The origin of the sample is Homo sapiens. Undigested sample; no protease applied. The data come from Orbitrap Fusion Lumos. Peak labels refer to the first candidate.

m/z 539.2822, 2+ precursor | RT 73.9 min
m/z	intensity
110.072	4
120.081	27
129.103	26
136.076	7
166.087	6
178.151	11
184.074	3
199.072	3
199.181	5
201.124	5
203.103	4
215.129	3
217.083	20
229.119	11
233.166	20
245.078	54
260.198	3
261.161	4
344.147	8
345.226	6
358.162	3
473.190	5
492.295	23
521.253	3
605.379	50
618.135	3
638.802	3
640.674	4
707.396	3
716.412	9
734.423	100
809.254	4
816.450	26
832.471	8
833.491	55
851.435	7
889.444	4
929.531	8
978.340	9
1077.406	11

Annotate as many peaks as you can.
734.423 (y6), 833.491 (y7), 245.078 (b2), 605.379 (y5), 120.081 (imm(F)), 492.295 (y4), 217.083 (a2), 233.166 (internal-LF-CO), 229.119 (internal-EV), 716.412 (y6-H2O), 344.147 (b3), 345.226 (y3), 201.124 (internal-EV-CO), 473.190 (b4), 261.161 (internal-LF), 889.444 (b7), 358.162 (internal-EVE)

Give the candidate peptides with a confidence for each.
DEVELFRAV
Estimated probability: 99%

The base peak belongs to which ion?
The peak at m/z 734.423 is the ion y6, which here means the last 6 residues (ELFRAV), charge 1+.

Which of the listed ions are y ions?
y3, y4, y5, y6 and y7.

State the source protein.
Tetratricopeptide repeat protein 39A (TTC39A, Q5SRH9), residues 412 to 420.

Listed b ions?
b2, b3, b4 and b7.